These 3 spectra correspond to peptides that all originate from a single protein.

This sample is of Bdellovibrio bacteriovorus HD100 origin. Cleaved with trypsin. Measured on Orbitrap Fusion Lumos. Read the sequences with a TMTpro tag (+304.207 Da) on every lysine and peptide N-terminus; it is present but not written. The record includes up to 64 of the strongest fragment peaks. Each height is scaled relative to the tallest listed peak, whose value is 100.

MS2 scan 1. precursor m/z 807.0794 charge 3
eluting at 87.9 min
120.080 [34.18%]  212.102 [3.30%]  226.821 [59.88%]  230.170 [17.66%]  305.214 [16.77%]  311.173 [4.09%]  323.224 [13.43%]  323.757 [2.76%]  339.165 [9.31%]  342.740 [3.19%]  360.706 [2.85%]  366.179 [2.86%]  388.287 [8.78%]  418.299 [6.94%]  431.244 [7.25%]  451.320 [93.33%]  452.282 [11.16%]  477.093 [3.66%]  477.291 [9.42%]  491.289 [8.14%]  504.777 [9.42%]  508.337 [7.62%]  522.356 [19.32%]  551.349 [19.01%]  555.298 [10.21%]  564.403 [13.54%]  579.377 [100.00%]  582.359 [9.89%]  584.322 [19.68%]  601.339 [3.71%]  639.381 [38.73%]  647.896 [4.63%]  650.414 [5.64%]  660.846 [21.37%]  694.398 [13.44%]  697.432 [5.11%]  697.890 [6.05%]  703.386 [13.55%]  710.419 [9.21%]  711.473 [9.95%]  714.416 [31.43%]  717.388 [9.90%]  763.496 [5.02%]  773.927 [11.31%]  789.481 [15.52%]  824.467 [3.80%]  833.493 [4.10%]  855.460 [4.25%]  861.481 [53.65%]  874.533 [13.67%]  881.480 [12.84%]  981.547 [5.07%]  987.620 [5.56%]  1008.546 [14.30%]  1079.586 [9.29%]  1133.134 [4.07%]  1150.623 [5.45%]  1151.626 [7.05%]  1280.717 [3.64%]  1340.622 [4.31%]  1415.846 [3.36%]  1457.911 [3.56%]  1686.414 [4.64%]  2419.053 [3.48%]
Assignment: FVYFFAAGDSEGNAGMK - 99%
Ion assignments: {"451.320": "y1", "582.359": "y2", "639.381": "y3", "710.419": "y4", "824.467": "y5", "881.480": "y6", "452.282": "b1", "551.349": "b2", "714.416": "b3", "861.481": "b4", "1008.546": "b5", "1079.586": "b6", "1150.623": "b7", "366.179": "int(FFA)", "120.080": "Imm-F", "305.214": "whole tag", "1151.626": "b7 isotope"}

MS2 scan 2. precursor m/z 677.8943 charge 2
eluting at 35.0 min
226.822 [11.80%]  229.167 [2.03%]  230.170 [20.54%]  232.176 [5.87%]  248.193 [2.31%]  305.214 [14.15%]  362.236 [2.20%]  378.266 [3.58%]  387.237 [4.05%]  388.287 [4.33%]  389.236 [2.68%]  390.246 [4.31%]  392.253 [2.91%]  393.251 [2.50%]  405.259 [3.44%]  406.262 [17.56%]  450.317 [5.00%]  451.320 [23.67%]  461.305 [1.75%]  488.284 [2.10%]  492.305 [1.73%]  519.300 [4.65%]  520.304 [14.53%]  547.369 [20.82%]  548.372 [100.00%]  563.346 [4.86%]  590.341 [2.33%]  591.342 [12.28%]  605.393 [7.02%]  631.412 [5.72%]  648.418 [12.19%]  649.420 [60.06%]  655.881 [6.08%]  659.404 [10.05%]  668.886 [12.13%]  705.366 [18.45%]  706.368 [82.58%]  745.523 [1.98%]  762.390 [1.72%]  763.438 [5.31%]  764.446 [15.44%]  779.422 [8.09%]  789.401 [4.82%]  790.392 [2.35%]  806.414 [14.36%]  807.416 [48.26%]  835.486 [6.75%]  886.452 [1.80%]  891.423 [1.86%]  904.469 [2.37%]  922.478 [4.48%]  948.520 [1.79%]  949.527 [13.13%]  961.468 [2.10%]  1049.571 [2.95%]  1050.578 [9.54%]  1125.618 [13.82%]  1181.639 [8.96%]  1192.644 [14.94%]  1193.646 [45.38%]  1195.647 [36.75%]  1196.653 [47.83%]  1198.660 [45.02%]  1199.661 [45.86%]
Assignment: TNADTPK - 99%
Ion assignments: {"451.320": "y1", "548.372": "y2", "649.420": "y3", "764.446": "y4", "835.486": "y5", "949.527": "y6", "406.262": "b1", "520.304": "b2", "591.342": "b3", "706.368": "b4", "807.416": "b5", "904.469": "b6", "631.412": "y3-H2O", "789.401": "b5-H2O", "790.392": "b5-NH3", "886.452": "b6-H2O", "378.266": "a1", "492.305": "a2", "563.346": "a3", "779.422": "a5", "668.886": "p-H2O^2+", "305.214": "whole tag"}

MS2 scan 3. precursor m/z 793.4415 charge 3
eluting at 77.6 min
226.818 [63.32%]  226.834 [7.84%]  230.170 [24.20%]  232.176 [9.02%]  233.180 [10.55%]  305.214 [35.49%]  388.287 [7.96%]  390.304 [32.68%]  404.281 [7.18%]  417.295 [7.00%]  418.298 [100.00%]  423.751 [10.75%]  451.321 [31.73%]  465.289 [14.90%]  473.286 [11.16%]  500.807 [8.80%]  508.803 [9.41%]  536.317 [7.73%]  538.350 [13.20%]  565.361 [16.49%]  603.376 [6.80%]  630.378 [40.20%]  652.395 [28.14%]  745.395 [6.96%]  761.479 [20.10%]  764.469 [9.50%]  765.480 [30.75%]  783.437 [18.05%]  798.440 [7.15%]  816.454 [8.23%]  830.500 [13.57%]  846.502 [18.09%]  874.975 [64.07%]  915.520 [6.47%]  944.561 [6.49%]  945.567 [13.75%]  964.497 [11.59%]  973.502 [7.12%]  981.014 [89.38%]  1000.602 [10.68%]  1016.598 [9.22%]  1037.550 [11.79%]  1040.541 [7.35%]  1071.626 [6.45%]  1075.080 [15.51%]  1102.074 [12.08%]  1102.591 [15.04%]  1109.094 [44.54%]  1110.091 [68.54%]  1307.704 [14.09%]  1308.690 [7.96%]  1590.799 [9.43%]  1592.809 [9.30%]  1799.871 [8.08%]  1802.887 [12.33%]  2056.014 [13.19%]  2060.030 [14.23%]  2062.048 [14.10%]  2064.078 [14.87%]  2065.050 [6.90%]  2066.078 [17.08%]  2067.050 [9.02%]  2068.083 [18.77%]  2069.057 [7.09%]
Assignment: LPDWVRPAVQESMNK - 98%
Ion assignments: {"451.321": "y1", "565.361": "y2", "783.437": "y4", "1040.541": "y6", "1307.704": "y9", "874.975": "y12^2+", "981.014": "y14^2+", "418.298": "b1", "630.378": "b3", "816.454": "b4", "915.520": "b5", "1071.626": "b6", "536.317": "b6^2+", "798.440": "b11^2+", "964.497": "b14^2+", "390.304": "a1", "305.214": "whole tag"}

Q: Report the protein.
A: Pyruvate, phosphate dikinase (ppdK, Q6MNT6).

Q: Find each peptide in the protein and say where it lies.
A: FVYFFAAGDSEGNAGMK (20-36), LPDWVRPAVQESMNK (77-91), TNADTPK (565-571).

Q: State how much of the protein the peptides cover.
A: The peptides cover 39 of the 903 residues, i.e. 4%.